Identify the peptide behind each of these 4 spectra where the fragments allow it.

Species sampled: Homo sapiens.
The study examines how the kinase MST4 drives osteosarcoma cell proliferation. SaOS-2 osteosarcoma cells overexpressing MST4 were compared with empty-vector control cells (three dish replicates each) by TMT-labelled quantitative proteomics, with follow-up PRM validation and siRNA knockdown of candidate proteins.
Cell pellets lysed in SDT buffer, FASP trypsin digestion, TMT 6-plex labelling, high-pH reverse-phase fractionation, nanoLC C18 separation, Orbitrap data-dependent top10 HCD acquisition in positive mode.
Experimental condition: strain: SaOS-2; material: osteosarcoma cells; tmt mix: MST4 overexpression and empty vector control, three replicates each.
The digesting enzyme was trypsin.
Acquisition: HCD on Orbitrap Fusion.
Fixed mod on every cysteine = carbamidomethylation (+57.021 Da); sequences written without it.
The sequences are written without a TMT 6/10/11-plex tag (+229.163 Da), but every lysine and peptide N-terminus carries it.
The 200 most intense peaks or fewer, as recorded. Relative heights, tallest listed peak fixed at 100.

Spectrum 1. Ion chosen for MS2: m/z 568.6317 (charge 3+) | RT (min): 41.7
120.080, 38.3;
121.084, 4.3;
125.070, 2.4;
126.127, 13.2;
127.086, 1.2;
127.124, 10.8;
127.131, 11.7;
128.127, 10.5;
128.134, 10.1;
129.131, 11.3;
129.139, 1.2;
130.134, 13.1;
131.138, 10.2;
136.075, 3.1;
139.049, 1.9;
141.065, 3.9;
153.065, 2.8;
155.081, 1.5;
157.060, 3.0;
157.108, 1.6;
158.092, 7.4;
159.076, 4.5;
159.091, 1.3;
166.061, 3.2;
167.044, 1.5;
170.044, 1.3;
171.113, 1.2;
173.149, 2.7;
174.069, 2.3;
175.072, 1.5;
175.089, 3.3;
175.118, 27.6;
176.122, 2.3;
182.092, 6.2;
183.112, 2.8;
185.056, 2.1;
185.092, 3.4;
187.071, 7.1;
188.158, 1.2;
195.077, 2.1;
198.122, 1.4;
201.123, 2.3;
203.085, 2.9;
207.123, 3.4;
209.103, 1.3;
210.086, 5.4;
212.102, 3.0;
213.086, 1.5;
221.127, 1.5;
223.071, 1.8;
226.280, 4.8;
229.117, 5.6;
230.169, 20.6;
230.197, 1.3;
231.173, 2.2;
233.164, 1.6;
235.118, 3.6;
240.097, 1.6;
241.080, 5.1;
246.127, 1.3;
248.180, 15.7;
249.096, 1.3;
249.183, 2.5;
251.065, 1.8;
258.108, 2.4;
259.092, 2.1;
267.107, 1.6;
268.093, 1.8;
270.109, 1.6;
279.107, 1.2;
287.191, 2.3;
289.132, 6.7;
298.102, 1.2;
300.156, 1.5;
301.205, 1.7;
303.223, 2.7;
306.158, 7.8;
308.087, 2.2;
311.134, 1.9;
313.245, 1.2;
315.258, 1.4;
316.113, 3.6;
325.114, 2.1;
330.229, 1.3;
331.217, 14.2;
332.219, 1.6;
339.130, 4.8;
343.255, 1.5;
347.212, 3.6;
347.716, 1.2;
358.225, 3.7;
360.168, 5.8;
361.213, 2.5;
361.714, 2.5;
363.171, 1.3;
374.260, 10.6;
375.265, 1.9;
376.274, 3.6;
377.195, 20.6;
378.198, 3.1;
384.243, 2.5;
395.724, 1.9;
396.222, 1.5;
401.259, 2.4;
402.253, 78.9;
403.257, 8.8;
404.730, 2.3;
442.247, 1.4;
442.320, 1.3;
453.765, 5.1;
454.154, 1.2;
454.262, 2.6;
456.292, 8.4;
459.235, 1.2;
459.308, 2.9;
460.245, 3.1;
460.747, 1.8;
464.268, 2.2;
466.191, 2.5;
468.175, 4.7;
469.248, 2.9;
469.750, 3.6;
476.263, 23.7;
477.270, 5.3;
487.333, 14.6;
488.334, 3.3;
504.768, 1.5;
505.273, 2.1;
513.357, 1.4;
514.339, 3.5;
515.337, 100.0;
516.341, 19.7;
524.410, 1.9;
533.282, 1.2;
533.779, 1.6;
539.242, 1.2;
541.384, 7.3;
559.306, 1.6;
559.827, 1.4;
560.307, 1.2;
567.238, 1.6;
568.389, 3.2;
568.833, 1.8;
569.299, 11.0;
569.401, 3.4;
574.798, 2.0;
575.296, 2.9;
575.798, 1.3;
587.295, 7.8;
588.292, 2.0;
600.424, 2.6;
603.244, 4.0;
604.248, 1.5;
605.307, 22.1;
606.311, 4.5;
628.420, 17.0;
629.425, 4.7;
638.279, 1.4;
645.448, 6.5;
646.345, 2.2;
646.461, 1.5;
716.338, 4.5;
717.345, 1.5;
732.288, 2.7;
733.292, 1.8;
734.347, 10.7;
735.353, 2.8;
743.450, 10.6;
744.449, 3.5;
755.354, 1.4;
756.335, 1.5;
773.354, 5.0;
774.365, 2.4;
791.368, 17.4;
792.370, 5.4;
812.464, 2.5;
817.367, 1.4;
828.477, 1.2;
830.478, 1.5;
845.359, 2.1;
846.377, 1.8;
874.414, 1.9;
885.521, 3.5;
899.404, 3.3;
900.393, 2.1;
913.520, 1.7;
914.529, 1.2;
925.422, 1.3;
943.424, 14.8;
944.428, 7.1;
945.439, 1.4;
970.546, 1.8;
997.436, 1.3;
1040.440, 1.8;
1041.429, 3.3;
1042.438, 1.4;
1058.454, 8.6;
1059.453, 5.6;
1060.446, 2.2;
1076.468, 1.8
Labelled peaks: 175.118 [y1 +R]; 306.158 [y2 +M]; 377.195 [y3 +A]; 476.263 [y4 +V]; 605.307 [y5 +E]; 734.347 [y6 +E]; 791.368 [y7 +G]; 1076.468 [y10 +N(-nh3)ST]; 331.217 [b1 +T]; 402.253 [b2 +A]; 515.337 [b3 +L]; 628.420 [b4 +I]; 812.464 [b6 +N(-nh3)S]; 913.520 [b7 +T]; 970.546 [b8 +G]; 157.108 [y1-H2O]; 158.092 [y1-NH3]; 289.132 [y2-NH3]; 360.168 [y3-NH3]; 459.235 [y4-NH3]; 587.295 [y5-H2O]; 716.338 [y6-H2O]; 773.354 [y7-H2O]; 874.414 [y8-H2O]; 1058.454 [y10-H2O]; 384.243 [b2-H2O]; 303.223 [a1]; 374.260 [a2]; 600.424 [a4]; 885.521 [a7]; 141.065 [internal TG-H2O]; 157.060 [internal N(-nh3)S-CO]; 159.076 [internal TG]; 167.044 [internal N(-nh3)S-H2O]; 171.113 [internal VA]; 175.089 [internal AM-CO]; 185.056 [internal N(-nh3)S]; 187.071 [internal GE]; 201.123 [internal EV-CO]; 203.085 [internal AM]; 229.117 [internal EV]; 241.080 [internal EE-H2O]; 259.092 [internal EE]; 298.102 [internal GEE-H2O]; 300.156 [internal EVA]; 316.113 [internal GEE]; 230.169 [whole tag]; 126.127 [reporter ion]; 127.124 [reporter ion]; 127.131 [reporter ion]; 128.127 [reporter ion]; 128.134 [reporter ion]; 129.131 [reporter ion]; 129.139 [reporter ion]; 130.134 [reporter ion]; 131.138 [reporter ion]; 176.122 [y1 M+1]; 231.173 [whole tag M+1]; 332.219 [b1 M+1]; 375.265 [a2 M+1]; 378.198 [y3 M+1]; 403.257 [b2 M+1]; 477.270 [y4 M+1]; 516.341 [b3 M+1]; 606.311 [y5 M+1]; 629.425 [b4 M+1]; 717.345 [y6-H2O M+1]; 735.353 [y6 M+1]; 792.370 [y7 M+1]; 914.529 [b7 M+1]; 1059.453 [y10-H2O M+1]
First choice: TALIN(-nh3)STGEEVAMR [moderate]

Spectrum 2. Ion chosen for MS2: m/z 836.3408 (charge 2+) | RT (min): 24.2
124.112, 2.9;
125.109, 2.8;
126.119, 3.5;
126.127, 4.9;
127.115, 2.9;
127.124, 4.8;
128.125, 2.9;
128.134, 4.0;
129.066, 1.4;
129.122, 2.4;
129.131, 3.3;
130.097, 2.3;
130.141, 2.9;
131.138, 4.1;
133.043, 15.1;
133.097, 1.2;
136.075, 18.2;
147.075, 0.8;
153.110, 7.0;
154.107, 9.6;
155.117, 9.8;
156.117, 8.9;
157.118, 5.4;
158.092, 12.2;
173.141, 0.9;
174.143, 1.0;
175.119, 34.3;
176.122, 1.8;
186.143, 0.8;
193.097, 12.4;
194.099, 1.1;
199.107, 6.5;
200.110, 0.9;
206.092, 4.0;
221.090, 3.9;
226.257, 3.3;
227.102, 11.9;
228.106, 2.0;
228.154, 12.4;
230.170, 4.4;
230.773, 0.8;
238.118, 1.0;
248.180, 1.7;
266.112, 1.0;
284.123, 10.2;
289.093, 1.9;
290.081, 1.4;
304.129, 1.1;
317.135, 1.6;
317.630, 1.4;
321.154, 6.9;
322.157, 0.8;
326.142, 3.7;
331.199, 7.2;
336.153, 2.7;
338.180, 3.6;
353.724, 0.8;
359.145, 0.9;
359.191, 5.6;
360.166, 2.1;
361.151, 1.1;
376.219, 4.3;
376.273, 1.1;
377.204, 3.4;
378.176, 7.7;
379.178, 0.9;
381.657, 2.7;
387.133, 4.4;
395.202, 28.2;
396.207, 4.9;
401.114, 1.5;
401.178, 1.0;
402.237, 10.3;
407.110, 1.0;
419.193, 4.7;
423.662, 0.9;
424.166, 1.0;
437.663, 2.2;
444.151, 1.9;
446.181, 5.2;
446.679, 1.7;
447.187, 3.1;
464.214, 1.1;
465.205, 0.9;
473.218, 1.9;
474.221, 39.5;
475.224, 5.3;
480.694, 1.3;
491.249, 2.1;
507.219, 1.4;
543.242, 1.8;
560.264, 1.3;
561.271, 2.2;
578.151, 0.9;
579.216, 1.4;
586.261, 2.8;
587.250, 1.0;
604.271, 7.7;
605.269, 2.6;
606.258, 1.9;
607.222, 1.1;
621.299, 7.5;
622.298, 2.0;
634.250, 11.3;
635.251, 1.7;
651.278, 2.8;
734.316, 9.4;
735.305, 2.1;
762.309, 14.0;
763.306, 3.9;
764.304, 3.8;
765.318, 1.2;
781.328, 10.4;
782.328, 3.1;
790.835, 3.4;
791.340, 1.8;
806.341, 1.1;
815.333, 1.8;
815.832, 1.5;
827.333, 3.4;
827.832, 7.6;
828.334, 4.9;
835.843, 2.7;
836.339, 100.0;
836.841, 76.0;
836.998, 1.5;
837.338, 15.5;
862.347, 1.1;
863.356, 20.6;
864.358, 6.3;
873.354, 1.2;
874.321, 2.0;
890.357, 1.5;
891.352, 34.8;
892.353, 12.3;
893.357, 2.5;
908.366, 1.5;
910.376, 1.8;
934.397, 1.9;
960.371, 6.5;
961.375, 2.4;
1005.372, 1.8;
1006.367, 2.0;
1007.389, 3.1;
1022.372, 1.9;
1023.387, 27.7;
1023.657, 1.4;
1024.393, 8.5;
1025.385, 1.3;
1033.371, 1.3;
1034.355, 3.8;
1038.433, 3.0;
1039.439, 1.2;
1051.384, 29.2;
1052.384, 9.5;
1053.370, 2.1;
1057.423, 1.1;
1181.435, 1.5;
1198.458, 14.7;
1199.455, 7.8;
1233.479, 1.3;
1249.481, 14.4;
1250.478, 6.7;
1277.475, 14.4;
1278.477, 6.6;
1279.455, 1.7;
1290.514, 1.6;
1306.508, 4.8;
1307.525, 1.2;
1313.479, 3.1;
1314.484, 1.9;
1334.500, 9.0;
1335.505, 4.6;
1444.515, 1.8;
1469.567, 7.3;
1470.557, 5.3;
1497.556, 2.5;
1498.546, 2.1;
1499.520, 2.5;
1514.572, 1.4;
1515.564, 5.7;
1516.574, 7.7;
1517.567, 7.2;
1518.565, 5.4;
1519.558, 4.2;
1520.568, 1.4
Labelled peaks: 175.119 [y1 +R]; 338.180 [y2 +Y]; 395.202 [y3 +G]; 621.299 [y5 +PE]; 781.328 [y6 +C]; 910.376 [y7 +E]; 1038.433 [y8 +Q]; 1198.458 [y9 +C]; 377.204 [b1 +M(ox)]; 474.221 [b2 +D(-h2o)]; 634.250 [b3 +C]; 762.309 [b4 +Q]; 891.352 [b5 +E]; 1051.384 [b6 +C]; 1277.475 [b8 +PE]; 1334.500 [b9 +G]; 1497.556 [b10 +Y]; 158.092 [y1-NH3]; 321.154 [y2-NH3]; 378.176 [y3-NH3]; 507.219 [y4-NH3]; 604.271 [y5-NH3]; 1181.435 [y9-NH3]; 874.321 [b5-NH3]; 1033.371 [b6-H2O]; 1034.355 [b6-NH3]; 606.258 [a3]; 734.316 [a4]; 863.356 [a5]; 1023.387 [a6]; 1249.481 [a8]; 1306.508 [a9]; 1469.567 [a10]; 827.333 [precursor-H2O(2+)]; 827.832 [precursor-NH3(2+)]; 836.339 [precursor(2+)]; 193.097 [internal GY-CO]; 199.107 [internal PE-CO]; 221.090 [internal GY]; 227.102 [internal PE]; 266.112 [internal PEG-H2O]; 284.123 [internal PEG]; 289.093 [internal CQ]; 290.081 [internal EC]; 387.133 [internal ECP]; 444.151 [internal CPEG]; 447.187 [internal PEGY]; 133.043 [imm. C(cam)]; 136.075 [imm. Y]; 230.170 [whole tag]; 126.119 [reporter ion]; 126.127 [reporter ion]; 127.124 [reporter ion]; 128.125 [reporter ion]; 128.134 [reporter ion]; 129.131 [reporter ion]; 130.141 [reporter ion]; 131.138 [reporter ion]; 176.122 [y1 M+1]; 194.099 [internal GY-CO M+1]; 200.110 [internal PE-CO M+1]; 228.106 [internal PE M+1]; 322.157 [y2-NH3 M+1]; 379.178 [y3-NH3 M+1]; 396.207 [y3 M+1]; 475.224 [b2 M+1]; 605.269 [y5-NH3 M+1]; 622.298 [y5 M+1]; 635.251 [b3 M+1]; 763.306 [b4 M+1]; 764.304 [b4 M+2]; 782.328 [y6 M+1]; 828.334 [precursor-NH3(2+) M+1]; 836.841 [precursor(2+) M+1]; 837.338 [precursor(2+) M+2]; 864.358 [a5 M+1]; 892.353 [b5 M+1]; 893.357 [b5 M+2]; 1024.393 [a6 M+1]; 1039.439 [y8 M+1]; 1052.384 [b6 M+1]; 1199.455 [y9 M+1]; 1250.478 [a8 M+1]; 1278.477 [b8 M+1]; 1335.505 [b9 M+1]
First choice: M(ox)D(-h2o)CQECPEGYR [strong]

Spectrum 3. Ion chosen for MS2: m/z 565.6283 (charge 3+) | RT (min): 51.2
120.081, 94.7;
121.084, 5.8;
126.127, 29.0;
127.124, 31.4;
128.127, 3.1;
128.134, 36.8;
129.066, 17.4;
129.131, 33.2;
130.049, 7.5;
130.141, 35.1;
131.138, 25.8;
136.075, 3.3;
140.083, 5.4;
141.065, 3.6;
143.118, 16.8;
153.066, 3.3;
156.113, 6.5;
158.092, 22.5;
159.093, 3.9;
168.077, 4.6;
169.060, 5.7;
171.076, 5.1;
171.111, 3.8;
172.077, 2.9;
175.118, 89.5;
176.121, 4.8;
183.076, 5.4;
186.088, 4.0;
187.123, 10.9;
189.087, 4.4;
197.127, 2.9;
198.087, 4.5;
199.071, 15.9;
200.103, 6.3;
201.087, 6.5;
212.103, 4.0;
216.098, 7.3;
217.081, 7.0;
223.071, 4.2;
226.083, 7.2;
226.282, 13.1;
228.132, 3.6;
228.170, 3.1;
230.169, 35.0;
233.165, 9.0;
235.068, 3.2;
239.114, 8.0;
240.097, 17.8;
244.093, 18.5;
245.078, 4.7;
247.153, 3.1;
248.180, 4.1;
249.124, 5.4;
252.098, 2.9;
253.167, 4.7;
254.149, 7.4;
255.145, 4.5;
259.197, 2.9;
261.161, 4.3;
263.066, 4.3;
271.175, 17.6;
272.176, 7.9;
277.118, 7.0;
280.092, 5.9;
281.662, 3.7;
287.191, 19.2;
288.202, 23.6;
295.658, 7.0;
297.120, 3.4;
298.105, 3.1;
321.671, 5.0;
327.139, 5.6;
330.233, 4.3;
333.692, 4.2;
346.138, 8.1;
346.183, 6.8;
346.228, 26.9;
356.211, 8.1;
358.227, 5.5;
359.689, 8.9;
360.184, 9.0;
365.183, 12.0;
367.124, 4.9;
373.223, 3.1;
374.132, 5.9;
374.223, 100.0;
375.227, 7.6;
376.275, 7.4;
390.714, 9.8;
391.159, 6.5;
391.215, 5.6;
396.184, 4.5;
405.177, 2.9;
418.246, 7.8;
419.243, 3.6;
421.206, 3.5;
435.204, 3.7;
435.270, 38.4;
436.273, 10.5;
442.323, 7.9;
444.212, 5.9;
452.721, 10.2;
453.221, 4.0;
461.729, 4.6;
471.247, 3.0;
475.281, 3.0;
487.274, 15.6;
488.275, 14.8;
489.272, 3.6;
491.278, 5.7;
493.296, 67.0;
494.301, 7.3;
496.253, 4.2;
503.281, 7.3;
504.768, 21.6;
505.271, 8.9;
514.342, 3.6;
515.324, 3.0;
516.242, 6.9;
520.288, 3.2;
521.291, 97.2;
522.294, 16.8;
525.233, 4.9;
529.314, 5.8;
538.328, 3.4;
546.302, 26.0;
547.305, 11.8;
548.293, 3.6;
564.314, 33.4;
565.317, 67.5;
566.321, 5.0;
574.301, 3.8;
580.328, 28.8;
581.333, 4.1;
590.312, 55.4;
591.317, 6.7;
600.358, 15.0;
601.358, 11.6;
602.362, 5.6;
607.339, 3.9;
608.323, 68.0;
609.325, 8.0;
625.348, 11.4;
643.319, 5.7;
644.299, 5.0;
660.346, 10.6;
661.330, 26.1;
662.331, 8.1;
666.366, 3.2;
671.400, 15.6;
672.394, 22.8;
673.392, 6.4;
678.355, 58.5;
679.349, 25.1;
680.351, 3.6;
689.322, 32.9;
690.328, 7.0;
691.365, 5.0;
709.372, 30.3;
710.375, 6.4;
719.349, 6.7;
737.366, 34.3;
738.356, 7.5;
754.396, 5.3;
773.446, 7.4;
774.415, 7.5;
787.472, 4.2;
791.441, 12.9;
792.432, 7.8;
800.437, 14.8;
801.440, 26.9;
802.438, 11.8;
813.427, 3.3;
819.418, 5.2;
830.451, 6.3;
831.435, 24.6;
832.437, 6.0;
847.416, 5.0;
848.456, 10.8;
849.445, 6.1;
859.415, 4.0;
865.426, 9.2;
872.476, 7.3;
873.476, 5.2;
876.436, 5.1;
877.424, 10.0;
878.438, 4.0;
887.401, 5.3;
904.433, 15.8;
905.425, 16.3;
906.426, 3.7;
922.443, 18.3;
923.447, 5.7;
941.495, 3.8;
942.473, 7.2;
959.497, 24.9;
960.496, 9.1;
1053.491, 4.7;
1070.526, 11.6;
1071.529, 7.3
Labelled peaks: no assignments
First choice: unknown

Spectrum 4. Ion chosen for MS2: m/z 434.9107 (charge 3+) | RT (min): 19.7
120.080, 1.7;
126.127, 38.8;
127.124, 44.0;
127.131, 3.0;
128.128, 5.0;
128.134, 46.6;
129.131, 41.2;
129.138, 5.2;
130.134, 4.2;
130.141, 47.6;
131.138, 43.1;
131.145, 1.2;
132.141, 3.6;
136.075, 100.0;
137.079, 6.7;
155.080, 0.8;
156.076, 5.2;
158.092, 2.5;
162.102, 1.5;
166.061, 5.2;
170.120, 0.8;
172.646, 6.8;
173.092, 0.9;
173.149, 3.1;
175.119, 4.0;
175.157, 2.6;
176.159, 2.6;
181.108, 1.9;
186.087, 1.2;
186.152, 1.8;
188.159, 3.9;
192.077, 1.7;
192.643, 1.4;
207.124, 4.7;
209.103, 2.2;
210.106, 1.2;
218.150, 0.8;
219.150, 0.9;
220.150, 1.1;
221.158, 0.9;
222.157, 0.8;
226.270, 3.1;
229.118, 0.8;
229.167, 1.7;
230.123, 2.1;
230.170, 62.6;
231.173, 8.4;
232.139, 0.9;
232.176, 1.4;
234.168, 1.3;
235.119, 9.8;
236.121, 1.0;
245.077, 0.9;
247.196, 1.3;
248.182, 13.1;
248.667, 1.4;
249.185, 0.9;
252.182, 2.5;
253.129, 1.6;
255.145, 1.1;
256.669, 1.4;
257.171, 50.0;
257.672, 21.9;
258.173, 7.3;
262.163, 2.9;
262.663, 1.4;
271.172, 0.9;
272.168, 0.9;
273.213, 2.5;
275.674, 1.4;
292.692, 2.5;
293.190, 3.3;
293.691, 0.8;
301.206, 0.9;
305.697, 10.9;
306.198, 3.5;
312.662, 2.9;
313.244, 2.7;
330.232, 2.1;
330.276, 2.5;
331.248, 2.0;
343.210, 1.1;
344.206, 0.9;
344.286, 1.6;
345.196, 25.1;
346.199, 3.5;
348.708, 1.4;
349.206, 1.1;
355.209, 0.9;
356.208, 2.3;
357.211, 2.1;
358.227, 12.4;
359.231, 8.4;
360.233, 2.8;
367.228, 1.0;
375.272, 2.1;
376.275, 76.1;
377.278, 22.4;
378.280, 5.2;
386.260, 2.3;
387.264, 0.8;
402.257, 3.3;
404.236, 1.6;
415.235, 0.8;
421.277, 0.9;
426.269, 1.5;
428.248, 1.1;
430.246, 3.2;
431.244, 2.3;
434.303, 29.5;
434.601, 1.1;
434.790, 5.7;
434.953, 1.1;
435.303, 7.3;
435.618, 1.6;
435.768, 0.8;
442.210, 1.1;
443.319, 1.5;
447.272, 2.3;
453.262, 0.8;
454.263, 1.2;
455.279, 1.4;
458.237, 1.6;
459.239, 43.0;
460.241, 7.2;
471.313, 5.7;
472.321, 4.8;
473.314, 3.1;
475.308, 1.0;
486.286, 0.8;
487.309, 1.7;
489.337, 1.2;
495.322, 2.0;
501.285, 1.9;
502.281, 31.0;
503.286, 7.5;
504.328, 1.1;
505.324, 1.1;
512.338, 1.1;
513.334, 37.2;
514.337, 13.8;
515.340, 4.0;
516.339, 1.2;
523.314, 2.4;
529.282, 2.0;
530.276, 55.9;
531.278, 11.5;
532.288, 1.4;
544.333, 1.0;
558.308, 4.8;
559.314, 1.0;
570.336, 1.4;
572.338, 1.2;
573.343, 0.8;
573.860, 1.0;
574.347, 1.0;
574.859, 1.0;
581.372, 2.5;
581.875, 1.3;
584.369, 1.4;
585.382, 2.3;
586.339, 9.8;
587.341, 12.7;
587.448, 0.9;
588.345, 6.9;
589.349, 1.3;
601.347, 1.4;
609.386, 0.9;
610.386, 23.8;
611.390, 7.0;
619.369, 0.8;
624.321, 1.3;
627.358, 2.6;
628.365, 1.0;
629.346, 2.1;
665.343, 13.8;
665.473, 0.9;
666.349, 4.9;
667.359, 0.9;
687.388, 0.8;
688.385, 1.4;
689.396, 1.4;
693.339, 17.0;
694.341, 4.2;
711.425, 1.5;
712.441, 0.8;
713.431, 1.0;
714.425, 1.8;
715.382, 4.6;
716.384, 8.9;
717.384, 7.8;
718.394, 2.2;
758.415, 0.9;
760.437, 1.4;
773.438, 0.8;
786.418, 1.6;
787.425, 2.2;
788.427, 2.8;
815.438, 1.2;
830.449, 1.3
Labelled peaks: 376.275 [y1 +K]; 513.334 [y2 +H]; 257.171 [y2(2+)]; 610.386 [y3 +P]; 305.697 [y3(2+)]; 345.196 [b1 +N(deam)]; 459.239 [b2 +N]; 530.276 [b3 +A]; 693.339 [b4 +Y]; 495.322 [y2-H2O]; 442.210 [b2-NH3]; 502.281 [a3]; 665.343 [a4]; 158.092 [internal NA-CO]; 186.087 [internal NA]; 207.124 [internal PH-CO]; 235.119 [internal PH]; 136.075 [imm. Y]; 230.170 [whole tag]; 126.127 [reporter ion]; 127.124 [reporter ion]; 127.131 [reporter ion]; 128.128 [reporter ion]; 128.134 [reporter ion]; 129.131 [reporter ion]; 129.138 [reporter ion]; 130.134 [reporter ion]; 130.141 [reporter ion]; 131.138 [reporter ion]; 131.145 [reporter ion]; 132.141 [reporter ion M+1]; 137.079 [imm. Y M+1]; 231.173 [whole tag M+1]; 232.176 [whole tag M+2]; 236.121 [internal PH M+1]; 257.672 [y2(2+) M+1]; 258.173 [y2(2+) M+2]; 306.198 [y3(2+) M+1]; 346.199 [b1 M+1]; 377.278 [y1 M+1]; 378.280 [y1 M+2]; 460.241 [b2 M+1]; 503.286 [a3 M+1]; 514.337 [y2 M+1]; 515.340 [y2 M+2]; 516.339 [y2 M+3]; 531.278 [b3 M+1]; 611.390 [y3 M+1]; 666.349 [a4 M+1]; 694.341 [b4 M+1]
First choice: N(deam)NAYPHK [strong]